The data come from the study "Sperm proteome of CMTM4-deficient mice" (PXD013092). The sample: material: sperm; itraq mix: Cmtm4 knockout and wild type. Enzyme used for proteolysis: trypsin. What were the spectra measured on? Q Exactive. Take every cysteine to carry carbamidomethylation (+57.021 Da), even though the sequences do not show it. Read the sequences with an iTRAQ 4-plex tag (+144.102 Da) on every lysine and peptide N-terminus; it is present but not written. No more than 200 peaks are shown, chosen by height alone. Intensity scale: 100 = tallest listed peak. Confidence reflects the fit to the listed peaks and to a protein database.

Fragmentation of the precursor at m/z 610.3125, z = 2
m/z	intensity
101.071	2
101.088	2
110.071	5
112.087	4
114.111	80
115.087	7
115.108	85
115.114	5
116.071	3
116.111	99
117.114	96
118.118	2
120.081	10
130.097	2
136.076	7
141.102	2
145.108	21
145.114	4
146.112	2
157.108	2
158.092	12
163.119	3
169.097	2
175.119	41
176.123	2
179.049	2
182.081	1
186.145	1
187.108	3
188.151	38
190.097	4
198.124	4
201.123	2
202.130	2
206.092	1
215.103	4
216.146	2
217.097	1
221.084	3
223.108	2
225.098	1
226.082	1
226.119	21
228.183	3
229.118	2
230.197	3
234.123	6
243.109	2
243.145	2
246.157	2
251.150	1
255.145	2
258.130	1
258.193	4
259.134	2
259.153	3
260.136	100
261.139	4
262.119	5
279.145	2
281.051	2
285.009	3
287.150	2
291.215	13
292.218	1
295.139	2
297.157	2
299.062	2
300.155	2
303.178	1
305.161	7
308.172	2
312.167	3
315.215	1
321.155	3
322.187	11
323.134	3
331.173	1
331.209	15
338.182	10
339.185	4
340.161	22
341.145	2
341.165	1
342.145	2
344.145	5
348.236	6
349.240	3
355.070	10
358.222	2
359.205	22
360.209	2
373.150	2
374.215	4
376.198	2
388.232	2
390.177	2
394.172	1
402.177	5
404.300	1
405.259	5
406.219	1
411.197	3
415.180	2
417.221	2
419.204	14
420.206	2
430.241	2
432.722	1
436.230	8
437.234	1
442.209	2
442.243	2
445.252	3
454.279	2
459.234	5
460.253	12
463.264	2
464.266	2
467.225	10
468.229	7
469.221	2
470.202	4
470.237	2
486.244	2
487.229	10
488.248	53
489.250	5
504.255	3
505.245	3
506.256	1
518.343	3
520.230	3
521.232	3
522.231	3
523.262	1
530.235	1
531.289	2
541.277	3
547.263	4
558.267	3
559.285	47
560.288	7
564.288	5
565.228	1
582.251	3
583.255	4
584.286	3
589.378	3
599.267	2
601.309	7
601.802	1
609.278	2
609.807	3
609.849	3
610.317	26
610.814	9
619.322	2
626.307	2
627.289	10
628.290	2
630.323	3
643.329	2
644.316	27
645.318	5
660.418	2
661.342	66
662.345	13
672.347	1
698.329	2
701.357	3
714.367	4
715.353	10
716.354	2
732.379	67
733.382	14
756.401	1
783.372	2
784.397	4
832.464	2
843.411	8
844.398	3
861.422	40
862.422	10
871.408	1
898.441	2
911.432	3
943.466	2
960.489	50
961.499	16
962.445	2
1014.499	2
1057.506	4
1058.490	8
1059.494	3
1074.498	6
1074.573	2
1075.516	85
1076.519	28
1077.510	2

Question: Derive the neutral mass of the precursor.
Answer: The m/z less the proton mass (1.00728), all multiplied by 2, is 1218.610 Da.

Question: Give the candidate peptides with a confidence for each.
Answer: {"DVEAPQNFR": "almost certain"}

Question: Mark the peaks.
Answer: 175.119 y1; 322.187 y2; 436.230 y3; 564.288 y4; 661.342 y5; 331.173 y5^2; 732.379 y6; 861.422 y7; 960.489 y8; 260.136 b1; 359.205 b2; 488.248 b3; 559.285 b4; 784.397 b6; 898.441 b7; 157.108 y1-H2O; 158.092 y1-NH3; 305.161 y2-NH3; 419.204 y3-NH3; 547.263 y4-NH3; 644.316 y5-NH3; 715.353 y6-NH3; 843.411 y7-H2O; 844.398 y7-NH3; 943.466 y8-NH3; 470.237 b3-H2O; 541.277 b4-H2O; 331.209 a2; 460.253 a3; 531.289 a4; 756.401 a6; 601.309 p-H2O^2; 601.802 p-NH3^2; 610.317 p^2; 141.102 int AP-CO; 169.097 int AP; 198.124 int PQ-CO; 201.123 int VE-CO; 226.119 int PQ; 229.118 int VE; 234.123 int NF-CO; 243.109 int QN; 262.119 int NF; 297.157 int APQ; 300.155 int VEA; 340.161 int PQN; 390.177 int QNF; 411.197 int APQN; 487.229 int PQNF; 101.071 imm Q; 112.087 imm R-NH3; 120.081 imm F; 145.108 whole tag; 114.111 tag reporter; 115.108 tag reporter; 115.114 tag reporter; 116.111 tag reporter; 117.114 tag reporter; 118.118 tag reporter 13C; 146.112 whole tag 13C; 176.123 y1 13C; 261.139 b1 13C; 341.165 int PQN 13C; 360.209 b2 13C; 420.206 y3-NH3 13C; 437.234 y3 13C; 489.250 b3 13C; 560.288 b4 13C; 610.814 p^2 13C; 645.318 y5-NH3 13C; 662.345 y5 13C; 716.354 y6-NH3 13C; 733.382 y6 13C; 862.422 y7 13C; 961.499 y8 13C

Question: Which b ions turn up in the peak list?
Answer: b1, b2, b3, b4, b6 and b7.

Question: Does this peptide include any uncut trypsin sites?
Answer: None.